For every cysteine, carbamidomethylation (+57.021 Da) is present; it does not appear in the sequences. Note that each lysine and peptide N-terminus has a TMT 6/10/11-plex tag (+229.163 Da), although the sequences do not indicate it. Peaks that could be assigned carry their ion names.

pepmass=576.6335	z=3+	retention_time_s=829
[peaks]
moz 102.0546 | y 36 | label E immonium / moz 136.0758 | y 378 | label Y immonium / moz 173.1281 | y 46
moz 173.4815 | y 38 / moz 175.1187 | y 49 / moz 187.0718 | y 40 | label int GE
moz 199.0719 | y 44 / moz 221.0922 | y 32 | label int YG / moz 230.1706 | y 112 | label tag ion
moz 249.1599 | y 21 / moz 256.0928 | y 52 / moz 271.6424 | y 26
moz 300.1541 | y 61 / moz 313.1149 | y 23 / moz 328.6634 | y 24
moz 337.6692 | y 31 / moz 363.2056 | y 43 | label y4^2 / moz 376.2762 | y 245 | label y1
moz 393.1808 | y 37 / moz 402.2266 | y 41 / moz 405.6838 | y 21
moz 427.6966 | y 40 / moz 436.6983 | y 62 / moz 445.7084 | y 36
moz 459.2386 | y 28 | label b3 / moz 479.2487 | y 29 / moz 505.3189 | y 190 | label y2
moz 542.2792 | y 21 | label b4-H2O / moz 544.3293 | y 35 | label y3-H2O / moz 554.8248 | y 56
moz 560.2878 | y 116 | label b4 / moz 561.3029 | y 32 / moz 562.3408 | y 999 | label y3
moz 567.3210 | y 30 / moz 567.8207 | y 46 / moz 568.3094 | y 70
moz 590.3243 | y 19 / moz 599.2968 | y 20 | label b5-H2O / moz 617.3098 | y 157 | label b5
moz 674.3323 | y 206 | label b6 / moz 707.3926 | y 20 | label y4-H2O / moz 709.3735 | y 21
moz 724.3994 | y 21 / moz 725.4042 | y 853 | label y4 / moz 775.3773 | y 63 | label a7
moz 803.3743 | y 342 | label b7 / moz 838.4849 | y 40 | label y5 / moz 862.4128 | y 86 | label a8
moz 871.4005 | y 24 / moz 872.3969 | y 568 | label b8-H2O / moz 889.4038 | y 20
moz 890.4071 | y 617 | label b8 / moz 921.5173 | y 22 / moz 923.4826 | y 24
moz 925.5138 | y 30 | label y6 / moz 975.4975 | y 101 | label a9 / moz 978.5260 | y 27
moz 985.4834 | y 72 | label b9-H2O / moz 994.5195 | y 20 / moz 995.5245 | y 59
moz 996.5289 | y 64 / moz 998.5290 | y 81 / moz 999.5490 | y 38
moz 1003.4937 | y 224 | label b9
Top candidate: GN(deam)GTGGESIYGEK (confidence 0.98)
Theoretical neutral mass: 1726.8779 Da
Precursor error: +0.4 ppm
Share of listed intensity explained: 81%
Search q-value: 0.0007
Observed mass: 1726.879 Da
Residues the ladder does not order: G1-G3

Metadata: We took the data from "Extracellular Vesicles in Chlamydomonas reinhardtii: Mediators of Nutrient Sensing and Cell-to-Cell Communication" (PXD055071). Organism of origin: Chlamydomonas reinhardtii. The sample: material: extracellular vesicles from culture medium. Digested with trypsin. Acquired on Orbitrap Fusion with HCD.